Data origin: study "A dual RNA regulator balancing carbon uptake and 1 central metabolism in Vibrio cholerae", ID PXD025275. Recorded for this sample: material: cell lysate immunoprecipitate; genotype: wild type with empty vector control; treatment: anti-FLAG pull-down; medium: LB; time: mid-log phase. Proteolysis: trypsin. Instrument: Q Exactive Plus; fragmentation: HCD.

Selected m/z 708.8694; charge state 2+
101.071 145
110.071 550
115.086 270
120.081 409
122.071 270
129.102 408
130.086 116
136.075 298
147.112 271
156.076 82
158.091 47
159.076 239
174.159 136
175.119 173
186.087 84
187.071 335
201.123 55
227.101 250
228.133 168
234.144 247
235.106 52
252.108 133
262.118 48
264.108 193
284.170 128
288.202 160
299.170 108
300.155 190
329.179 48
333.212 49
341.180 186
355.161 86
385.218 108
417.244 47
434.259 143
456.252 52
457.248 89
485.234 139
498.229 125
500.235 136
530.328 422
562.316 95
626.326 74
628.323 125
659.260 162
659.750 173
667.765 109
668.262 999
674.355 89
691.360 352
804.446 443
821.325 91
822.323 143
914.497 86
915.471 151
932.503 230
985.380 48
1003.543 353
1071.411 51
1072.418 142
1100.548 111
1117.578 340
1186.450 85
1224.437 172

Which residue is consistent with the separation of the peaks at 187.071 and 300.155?
With a residue mass of 113.084, leucine or isoleucine (L/I) matches the gap of 113.084.

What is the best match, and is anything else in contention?
DALNAQLEQTVSK (secure, 99%)

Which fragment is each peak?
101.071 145 immonium Q
110.071 550 ?
115.086 270 ?
120.081 409 ?
122.071 270 ?
129.102 408 y1-18
130.086 116 y1-17
136.075 298 ?
147.112 271 y1
156.076 82 ?
158.091 47 ?
159.076 239 a2
174.159 136 ?
175.119 173 ?
186.087 84 ?
187.071 335 b2
201.123 55 ?
227.101 250 ?
228.133 168 ?
234.144 247 y2
235.106 52 ?
252.108 133 ?
262.118 48 ?
264.108 193 ?
284.170 128 ?
288.202 160 ?
299.170 108 internal-ALN
300.155 190 b3
329.179 48 internal-QTV
333.212 49 y3
341.180 186 ?
355.161 86 ?
385.218 108 ?
417.244 47 ?
434.259 143 y4
456.252 52 ?
457.248 89 ?
485.234 139 b5
498.229 125 ?
500.235 136 ?
530.328 422 ?
562.316 95 y5
626.326 74 ?
628.323 125 ?
659.260 162 ?
659.750 173 ?
667.765 109 ?
668.262 999 ?
674.355 89 ?
691.360 352 y6
804.446 443 y7
821.325 91 ?
822.323 143 ?
914.497 86 y8-18
915.471 151 y8-17
932.503 230 y8
985.380 48 ?
1003.543 353 y9
1071.411 51 ?
1072.418 142 ?
1100.548 111 y10-17
1117.578 340 y10
1186.450 85 ?
1224.437 172 ?